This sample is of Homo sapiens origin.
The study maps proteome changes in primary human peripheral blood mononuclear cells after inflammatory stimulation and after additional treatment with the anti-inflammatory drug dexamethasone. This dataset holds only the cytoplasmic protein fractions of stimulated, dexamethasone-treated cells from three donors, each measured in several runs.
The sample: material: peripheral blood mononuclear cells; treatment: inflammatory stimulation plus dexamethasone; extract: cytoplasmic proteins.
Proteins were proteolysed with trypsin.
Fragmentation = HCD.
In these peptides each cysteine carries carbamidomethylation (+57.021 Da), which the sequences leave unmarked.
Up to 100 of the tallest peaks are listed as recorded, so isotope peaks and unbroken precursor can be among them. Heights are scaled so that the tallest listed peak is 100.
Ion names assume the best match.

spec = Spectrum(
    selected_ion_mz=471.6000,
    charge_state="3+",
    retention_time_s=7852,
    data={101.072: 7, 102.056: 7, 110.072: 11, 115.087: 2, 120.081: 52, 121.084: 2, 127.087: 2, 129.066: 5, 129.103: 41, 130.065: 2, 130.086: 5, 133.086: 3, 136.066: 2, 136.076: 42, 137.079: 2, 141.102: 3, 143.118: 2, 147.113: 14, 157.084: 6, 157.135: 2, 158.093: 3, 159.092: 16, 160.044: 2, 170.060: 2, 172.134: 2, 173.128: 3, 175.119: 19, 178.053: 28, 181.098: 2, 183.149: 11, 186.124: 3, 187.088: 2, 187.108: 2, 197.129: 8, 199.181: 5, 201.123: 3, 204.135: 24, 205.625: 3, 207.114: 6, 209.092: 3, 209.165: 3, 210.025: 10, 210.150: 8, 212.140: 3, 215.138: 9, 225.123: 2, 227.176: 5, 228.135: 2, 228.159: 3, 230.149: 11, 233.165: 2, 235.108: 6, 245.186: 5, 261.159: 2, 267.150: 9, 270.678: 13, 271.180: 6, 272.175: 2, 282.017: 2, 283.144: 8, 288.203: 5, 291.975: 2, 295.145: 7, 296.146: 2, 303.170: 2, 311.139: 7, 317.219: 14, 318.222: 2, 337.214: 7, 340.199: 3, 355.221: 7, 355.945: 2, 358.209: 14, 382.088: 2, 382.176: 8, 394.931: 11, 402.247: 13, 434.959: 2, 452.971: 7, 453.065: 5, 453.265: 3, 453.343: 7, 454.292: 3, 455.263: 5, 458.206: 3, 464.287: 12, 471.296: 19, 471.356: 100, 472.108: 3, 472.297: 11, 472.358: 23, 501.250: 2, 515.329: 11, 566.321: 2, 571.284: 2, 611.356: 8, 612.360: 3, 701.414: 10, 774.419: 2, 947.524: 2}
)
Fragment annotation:
147.11  y1 +K
204.14  y2 +G
317.22  y3 +L
464.29  y4 +F
611.36  y5 +F
774.42  y6 +Y
230.15  b2 +TK
358.21  b3 +Q
455.26  b4 +P
228.14  b4++
129.10  y1-H2O
130.09  y1-NH3
186.12  y2-H2O
187.11  y2-NH3
212.14  b2-H2O
340.20  b3-H2O
382.18  internal AYF
458.21  internal YFF
101.07  imm. Q
120.08  imm. F
136.08  imm. Y
121.08  imm. F isotope
137.08  imm. Y isotope
318.22  y3 isotope
612.36  y5 isotope
Interpretation: TKQPIAYFFLGK
How sure: 0.90
Molecular formula: C70H105N15O16; Calculated mass: 1411.7864 Da; Mass error: -5.8 ppm; Backbone bonds with an ion: 9 of 11; Precursor neutral mass: 1411.778 Da; Order not fixed by the main ion series: T1-K2, I5-A6